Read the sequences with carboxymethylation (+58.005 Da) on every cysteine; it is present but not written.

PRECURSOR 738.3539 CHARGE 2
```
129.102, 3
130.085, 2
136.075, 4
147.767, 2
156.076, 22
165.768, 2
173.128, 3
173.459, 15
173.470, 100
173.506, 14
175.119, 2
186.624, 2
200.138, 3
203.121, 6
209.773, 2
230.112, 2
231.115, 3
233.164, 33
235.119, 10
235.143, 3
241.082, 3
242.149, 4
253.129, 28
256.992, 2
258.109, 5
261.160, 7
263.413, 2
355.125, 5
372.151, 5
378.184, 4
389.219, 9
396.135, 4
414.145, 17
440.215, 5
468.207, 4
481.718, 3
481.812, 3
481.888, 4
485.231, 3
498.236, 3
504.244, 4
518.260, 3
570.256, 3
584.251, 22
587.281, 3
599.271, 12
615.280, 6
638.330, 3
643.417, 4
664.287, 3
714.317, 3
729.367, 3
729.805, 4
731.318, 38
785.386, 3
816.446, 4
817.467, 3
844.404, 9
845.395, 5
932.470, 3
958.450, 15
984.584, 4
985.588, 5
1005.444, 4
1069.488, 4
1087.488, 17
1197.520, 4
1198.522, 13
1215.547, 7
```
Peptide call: FIQENIFGICPH [secure, 99%]
Modifications: only the fixed ones; Chemical formula: C68H98N16O19S; Theoretical neutral mass: 1474.6915 Da; Precursor neutral mass: 1474.693 Da; Termini: one end was not made by the enzyme
Matched peaks: 156.08 (y1), 230.11 (int. QE-CO), 233.16 (a2), 235.12 (y2-H2O), 242.15 (int. IQ), 253.13 (y2), 258.11 (int. QE), 261.16 (b2), 372.15 (int. QEN), 389.22 (b3), 396.14 (y3-H2O), 414.15 (y3), 504.24 (int. ENIF), 518.26 (b4), 584.25 (y5), 599.27 (y10-H2O++), 615.28 (b5-NH3), 731.32 (y6), 844.40 (y7), 958.45 (y8), 1069.49 (y9-H2O), 1087.49 (y9), 1198.52 (y10-NH3), 1215.55 (y10)

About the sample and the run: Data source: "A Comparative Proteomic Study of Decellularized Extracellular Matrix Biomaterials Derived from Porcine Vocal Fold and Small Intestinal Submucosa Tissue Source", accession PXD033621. Sample: Sus scrofa. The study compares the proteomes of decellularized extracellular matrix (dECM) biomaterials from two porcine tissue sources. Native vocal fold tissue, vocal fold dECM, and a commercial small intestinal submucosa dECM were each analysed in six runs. Sample conditions: material: vocal fold; treatment: decellularized. Peptides were produced with trypsin as the protease. These spectra were measured on Orbitrap Fusion.